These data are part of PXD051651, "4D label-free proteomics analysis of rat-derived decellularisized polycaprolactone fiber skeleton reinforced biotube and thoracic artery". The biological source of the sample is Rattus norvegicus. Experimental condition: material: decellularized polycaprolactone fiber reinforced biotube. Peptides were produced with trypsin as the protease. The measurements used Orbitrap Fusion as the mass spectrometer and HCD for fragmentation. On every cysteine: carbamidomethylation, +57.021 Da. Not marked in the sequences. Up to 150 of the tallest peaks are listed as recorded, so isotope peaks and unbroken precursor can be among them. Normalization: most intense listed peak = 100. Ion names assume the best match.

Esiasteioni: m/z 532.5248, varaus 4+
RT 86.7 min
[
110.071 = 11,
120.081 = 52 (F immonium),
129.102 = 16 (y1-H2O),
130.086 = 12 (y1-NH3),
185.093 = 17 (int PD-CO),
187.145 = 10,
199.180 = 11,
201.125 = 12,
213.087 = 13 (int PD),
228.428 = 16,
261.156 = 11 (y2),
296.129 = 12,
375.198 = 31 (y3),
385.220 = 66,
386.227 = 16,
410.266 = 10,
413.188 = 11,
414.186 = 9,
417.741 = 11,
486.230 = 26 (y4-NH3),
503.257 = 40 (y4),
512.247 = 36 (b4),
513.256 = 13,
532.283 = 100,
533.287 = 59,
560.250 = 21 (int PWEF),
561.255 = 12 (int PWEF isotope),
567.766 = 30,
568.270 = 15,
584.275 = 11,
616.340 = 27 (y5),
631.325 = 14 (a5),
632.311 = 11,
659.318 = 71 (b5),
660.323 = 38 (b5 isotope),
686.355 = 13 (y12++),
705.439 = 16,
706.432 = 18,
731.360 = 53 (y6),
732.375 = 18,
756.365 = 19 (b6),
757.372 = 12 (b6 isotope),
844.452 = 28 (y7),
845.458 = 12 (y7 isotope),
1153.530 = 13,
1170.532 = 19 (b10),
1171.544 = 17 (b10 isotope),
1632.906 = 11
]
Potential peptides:
  VPWEFPPDTTLLDLQNNK	very high, 99%
Modifications: none | Elemental formula: C98H147N23O30 | Calculated monoisotopic mass: 2126.0684 Da | Precursor error: +0.8 ppm | Cleavages seen: 10 of 17 | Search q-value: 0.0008 | From protein: Decorin (Dcn, Q01129) | Species: Rattus norvegicus | Neutral mass: 2126.070 Da